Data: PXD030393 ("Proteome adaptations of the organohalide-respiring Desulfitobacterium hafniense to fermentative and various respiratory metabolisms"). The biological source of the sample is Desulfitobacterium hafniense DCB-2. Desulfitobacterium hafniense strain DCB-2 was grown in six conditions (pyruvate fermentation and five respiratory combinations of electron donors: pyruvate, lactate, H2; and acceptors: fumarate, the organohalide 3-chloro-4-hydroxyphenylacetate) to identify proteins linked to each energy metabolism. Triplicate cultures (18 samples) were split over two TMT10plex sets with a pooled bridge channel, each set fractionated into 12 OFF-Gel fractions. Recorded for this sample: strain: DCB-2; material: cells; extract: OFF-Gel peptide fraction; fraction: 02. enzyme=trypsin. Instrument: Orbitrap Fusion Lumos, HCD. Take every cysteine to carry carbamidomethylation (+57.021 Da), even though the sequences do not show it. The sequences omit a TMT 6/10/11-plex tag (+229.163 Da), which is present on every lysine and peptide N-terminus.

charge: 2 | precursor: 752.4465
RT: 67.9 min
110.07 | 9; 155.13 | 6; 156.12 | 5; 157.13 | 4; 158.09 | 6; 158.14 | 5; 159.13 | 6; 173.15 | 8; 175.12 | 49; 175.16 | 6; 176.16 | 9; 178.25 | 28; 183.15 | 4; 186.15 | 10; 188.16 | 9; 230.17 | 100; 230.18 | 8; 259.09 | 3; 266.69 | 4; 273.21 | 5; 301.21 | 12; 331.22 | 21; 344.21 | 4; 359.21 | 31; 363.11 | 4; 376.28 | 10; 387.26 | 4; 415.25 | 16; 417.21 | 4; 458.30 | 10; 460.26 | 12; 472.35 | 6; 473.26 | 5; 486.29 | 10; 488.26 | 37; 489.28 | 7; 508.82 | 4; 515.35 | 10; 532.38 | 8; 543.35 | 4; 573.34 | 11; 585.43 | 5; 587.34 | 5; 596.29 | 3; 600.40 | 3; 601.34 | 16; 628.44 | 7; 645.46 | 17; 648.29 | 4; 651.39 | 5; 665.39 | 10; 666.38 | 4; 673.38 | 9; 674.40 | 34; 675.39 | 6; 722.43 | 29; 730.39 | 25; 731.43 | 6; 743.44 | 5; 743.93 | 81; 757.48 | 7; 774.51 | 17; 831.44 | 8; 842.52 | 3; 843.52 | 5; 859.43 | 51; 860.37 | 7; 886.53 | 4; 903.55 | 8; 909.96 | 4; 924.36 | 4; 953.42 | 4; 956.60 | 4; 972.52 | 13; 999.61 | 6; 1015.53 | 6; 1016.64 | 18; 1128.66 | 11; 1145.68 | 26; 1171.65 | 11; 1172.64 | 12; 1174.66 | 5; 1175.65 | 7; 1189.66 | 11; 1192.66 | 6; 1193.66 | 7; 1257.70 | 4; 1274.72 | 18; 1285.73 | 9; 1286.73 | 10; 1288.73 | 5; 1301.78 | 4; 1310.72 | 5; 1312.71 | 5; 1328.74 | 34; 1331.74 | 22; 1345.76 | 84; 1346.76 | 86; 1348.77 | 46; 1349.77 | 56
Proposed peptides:
1. EELEEIKR | 0.99
Modifications: only the fixed ones; Chemical formula: C60[13C]8H116N14[15N]2O21; Theoretical neutral mass: 1502.8710 Da; Error: +4.9 ppm; Explained intensity: 43%; Organism: Desulfitobacterium hafniense; Neutral mass: 1502.878 Da; Residues the ladder does not order: none
Assigned peaks:
158.09 → y1-NH3
175.12 → y1
230.17 → whole tag
331.22 → a1
359.21 → b1
460.26 → a2
488.26 → b2
508.82 → y6++
515.35 → y2-NH3
532.38 → y2
573.34 → y7++
600.40 → int(EIK)
601.34 → b3
628.44 → y3-NH3
645.46 → y3
665.39 → b7++
730.39 → b4
743.44 → prec-H2O++
743.93 → prec-NH3++
757.48 → y4-NH3
774.51 → y4
831.44 → a5
859.43 → b5
886.53 → y5-NH3
903.55 → y5
972.52 → b6
999.61 → y6-NH3
1016.64 → y6
1128.66 → y7-NH3
1145.68 → y7